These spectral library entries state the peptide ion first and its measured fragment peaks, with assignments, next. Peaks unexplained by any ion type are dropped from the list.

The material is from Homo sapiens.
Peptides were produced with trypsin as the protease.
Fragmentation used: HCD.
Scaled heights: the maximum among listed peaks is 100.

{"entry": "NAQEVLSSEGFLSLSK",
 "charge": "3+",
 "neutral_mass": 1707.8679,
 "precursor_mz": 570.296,
 "mz": [120.0806, 129.1021, 130.0861, 147.1122, 158.0924, 186.0867, 234.1436, 314.1444, 357.1757, 434.2589, 443.1833, 542.2578, 547.3439, 655.3409, 694.4125, 751.4323, 880.4807, 967.5084],
 "intensity": [72, 6, 5, 6, 9, 10, 14, 8, 7, 46, 11, 37, 31, 8, 11, 100, 12, 26],
 "annotation": ["F immonium", "y1-H2O", "y1-NH3", "y1", "a2", "b2", "y2", "b3", "int QEV", "y4", "b4", "b5", "y5", "b6", "y6", "y7", "y8", "y9"]}
Reliability: 99%

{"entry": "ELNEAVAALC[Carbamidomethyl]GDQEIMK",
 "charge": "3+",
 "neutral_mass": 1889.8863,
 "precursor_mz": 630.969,
 "mz": [133.0427, 147.1122, 215.1383, 225.1227, 226.0818, 242.1488, 243.1331, 244.0921, 278.1525, 297.1181, 315.1295, 333.0862, 339.1650, 391.2383, 414.1978, 430.1575, 468.2074, 490.7111, 520.2782, 539.2438, 557.2619, 638.3132, 648.3345, 709.3458, 710.3370, 727.3615, 763.3621, 781.3784, 798.3986, 820.3837, 980.4143, 1093.4946, 1164.5417],
 "intensity": [26, 21, 26, 11, 8, 11, 15, 26, 31, 8, 24, 9, 15, 15, 10, 13, 15, 28, 8, 26, 14, 17, 16, 15, 14, 22, 17, 14, 22, 100, 83, 19, 9],
 "annotation": ["C(cam) immonium", "y1", "a2", "b2-H2O", "int NE-H2O", "int AVA", "b2", "int NE", "y2", "int NEA-H2O", "int NEA", "int C[Carbamidomethyl]GD", "b3-H2O", "y3", "int NEAV", "int GDQE", "b4-H2O", "y8^2", "y4", "b5-H2O", "b5", "b6-H2O", "y5", "b7-H2O", "b7-NH3", "b7", "y6", "b8-NH3", "b8", "y7", "y8", "y9", "y10"]}
Reliability: 99%

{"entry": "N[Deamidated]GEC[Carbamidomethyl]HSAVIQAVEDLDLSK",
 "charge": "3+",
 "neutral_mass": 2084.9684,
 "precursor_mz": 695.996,
 "mz": [147.1126, 201.1228, 229.1177, 234.1442, 242.1494, 313.1861, 344.1444, 347.2289, 428.6657, 462.2560, 473.1843, 485.2059, 549.2364, 550.2842, 575.3391, 584.7541, 686.2165, 690.3660, 739.2479, 757.2538, 819.4075, 838.3159, 856.3216, 918.4780, 969.4058, 989.5131, 1097.4719, 1100.5435, 1117.5769, 1168.5123],
 "intensity": [15, 9, 13, 12, 14, 5, 8, 14, 6, 10, 7, 7, 13, 10, 10, 13, 6, 26, 10, 33, 57, 8, 100, 33, 32, 42, 8, 11, 10, 8],
 "annotation": ["y1", "int LS", "int VE", "y2", "int IQ", "int IQA", "int VED", "y3", "b8^2", "y4", "int EDLD", "b9^2", "b10^2", "y10-H2O^2", "y5", "b11^2", "b6", "y6", "b7-H2O", "b7", "y7", "b8-H2O", "b8", "y8", "b9", "y9", "b10", "y10-NH3", "y10", "b11"]}
Reliability: 99%

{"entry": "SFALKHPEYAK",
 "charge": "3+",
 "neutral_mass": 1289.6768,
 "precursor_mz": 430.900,
 "mz": [110.0715, 120.0810, 129.1023, 130.0863, 136.0756, 147.1129, 157.1333, 185.1279, 201.1234, 207.1128, 218.1499, 227.1029, 235.1062, 242.1865, 304.1576, 306.1453, 372.6890, 381.2124, 401.8892, 436.7343, 493.2759, 510.2545, 528.7970, 602.3240, 607.3076, 666.3698, 726.3578, 744.3688, 872.4575],
 "intensity": [15, 31, 62, 16, 27, 17, 10, 8, 8, 100, 5, 5, 12, 3, 15, 5, 4, 8, 6, 7, 8, 6, 28, 3, 34, 6, 6, 14, 5],
 "annotation": ["H immonium", "F immonium", "y1-H2O", "y1-NH3", "Y immonium", "y1", "int AL-CO", "int AL", "y2-NH3", "a2", "y2", "int PE", "b2", "int LK", "y5^2", "b3", "y6^2", "y3", "y10^3", "y7^2", "y8^2", "y4", "y9^2", "y10^2", "y5", "b6-H2O", "y6-H2O", "y6", "y7"]}
Reliability: 99%